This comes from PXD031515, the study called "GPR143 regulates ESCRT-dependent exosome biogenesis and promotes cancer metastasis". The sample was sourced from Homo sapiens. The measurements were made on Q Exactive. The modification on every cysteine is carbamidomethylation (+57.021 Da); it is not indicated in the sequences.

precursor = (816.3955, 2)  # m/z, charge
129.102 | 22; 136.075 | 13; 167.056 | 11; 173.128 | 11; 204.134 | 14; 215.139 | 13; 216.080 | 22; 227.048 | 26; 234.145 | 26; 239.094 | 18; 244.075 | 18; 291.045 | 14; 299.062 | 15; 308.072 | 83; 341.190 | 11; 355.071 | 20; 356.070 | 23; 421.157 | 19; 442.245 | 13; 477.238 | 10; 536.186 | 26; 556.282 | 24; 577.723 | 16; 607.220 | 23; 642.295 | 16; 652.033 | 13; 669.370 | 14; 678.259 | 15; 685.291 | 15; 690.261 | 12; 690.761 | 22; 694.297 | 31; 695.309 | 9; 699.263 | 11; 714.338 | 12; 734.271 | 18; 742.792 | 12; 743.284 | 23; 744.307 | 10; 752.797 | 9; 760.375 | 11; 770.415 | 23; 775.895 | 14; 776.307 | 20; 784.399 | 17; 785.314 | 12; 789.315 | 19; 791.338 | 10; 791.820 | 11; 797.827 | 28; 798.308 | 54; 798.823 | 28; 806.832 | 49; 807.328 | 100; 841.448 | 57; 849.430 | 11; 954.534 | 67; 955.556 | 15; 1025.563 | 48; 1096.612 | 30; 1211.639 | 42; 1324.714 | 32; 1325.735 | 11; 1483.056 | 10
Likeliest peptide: CM(ox)LDAALATLNTHGK (confident)
Theoretical neutral mass: 1630.7807 Da; Precursor mass error: -2.6 ppm; Backbone bonds with an ion: 12 of 14; Protein's organism: Homo sapiens; Observed mass: 1630.776 Da; Order not shown by the fragments: C1-M2, G14-K15
Fragment annotation:
| m/z | ion |
|---|---|
| 129.102 | y1-H2O |
| 204.134 | y2 |
| 244.075 | b2-CH4SO |
| 308.072 | b2 |
| 341.190 | y3 |
| 421.157 | b3 |
| 442.245 | y4 |
| 536.186 | b4 |
| 556.282 | y5 |
| 607.220 | b5 |
| 669.370 | y6 |
| 678.259 | b6 |
| 770.415 | y7 |
| 784.399 | precursor-CH4SO(2+) |
| 791.338 | b7 |
| 841.448 | y8 |
| 954.534 | y9 |
| 1025.563 | y10 |
| 1096.612 | y11 |
| 1211.639 | y12 |
| 1324.714 | y13 |
| 1325.735 | y13+i |